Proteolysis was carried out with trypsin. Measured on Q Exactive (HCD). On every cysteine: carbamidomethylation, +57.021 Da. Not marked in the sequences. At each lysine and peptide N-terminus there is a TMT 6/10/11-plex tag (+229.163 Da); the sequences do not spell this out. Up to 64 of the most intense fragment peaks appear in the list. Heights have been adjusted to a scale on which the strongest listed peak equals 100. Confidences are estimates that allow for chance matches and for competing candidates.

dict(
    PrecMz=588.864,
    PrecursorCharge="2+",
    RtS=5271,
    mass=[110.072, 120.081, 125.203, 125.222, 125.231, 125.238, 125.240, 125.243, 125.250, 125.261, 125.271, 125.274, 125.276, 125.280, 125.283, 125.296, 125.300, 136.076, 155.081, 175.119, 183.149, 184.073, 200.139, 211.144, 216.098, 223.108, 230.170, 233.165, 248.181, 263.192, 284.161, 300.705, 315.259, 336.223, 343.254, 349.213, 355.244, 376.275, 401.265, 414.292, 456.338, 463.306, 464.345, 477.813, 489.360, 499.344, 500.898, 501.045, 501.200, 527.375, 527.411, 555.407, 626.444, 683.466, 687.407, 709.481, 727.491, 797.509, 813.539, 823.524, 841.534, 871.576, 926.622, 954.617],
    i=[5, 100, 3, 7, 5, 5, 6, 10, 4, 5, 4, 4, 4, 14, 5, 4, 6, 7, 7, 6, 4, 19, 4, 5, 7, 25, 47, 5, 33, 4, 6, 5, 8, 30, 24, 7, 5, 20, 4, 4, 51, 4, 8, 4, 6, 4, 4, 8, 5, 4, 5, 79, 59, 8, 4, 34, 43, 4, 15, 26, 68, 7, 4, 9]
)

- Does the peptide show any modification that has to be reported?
  No reportable modification.

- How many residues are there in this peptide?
  Length: 9 residues.

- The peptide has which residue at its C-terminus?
  Glycine, i.e. G.

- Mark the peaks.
  y2 +FG: 223.108
b1 +I: 343.254
b2 +L: 456.338
b3 +V: 555.407
b4 +A: 626.444
b5 +T: 727.491
b6 +N: 841.534
b7 +L: 954.617
b5-H2O: 709.481
b6-H2O: 823.524
a1: 315.259
a3: 527.411
a6: 813.539
a7: 926.622
int(TN): 216.098
imm. F: 120.081
tag ion: 230.170

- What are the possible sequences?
  ILVATNLFG (0.99)

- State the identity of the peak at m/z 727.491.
  The ion b5 gives the peak at m/z 727.491; it corresponds to the first 5 residues (ILVAT), charge 1+.

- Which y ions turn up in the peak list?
  y2.

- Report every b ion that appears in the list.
  b1, b2, b3, b4, b5, b6 and b7.